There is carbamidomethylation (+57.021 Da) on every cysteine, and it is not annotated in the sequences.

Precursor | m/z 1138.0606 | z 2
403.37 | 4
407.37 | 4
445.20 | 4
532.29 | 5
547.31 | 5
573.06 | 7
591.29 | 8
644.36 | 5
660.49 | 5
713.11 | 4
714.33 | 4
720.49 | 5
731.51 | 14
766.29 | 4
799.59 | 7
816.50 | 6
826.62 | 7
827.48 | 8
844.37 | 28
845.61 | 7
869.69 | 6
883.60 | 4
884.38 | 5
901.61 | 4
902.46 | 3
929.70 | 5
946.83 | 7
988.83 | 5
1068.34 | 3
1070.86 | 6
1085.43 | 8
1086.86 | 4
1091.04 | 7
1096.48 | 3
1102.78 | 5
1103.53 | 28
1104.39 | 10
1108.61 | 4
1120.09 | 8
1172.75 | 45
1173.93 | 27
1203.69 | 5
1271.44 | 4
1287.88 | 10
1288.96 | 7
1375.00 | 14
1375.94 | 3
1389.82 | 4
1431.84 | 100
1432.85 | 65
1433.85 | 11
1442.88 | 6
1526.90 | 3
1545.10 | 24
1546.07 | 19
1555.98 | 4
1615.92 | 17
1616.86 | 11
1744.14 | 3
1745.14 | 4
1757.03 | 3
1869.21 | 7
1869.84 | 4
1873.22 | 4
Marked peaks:
  407.37 y3 +YPK
  591.29 y5 +AL
  720.49 y6 +E
  946.83 y8 +LL
  1172.75 y10 +PE
  1287.88 y11 +D
  1375.00 y12 +S
  1431.84 y13 +G
  1545.10 y14 +I
  1615.92 y15 +A
  1744.14 y16 +Q
  1873.22 y17 +E
  403.37 b3 +SPW[Dioxidation]
  532.29 b4 +E
  660.49 b5 +Q
  731.51 b6 +A
  844.37 b7 +I
  901.61 b8 +G
  1103.53 b10 +SD
  1442.88 b13 +PEL
  1555.98 b14 +L
  1869.21 b17 +EAL
  929.70 y8-NH3
  1526.90 y14-H2O
  826.62 b7-H2O
  827.48 b7-NH3
  883.60 b8-H2O
  884.38 b8-NH3
  1104.39 b10 isotope
  1173.93 y10 isotope
  1288.96 y11 isotope
  1375.94 y12 isotope
  1432.85 y13 isotope
  1546.07 y14 isotope
  1616.86 y15 isotope
  1745.14 y16 isotope
Possible sequences: {"SPW[Dioxidation]EQAIGSDPELLEALYPK": 0.85}
Elemental formula: C103H155N23O35 | Theoretical neutral mass: 2274.1056 Da | Precursor error: +0.5 ppm | Intensity explained: 78% | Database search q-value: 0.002 | Observed mass: 2274.107 Da

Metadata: The sample derives from Mus musculus. Digestion of the proteins employed trypsin. Instrument | LTQ Orbitrap Elite. The fragment scans are low resolution (about ±0.5 m/z).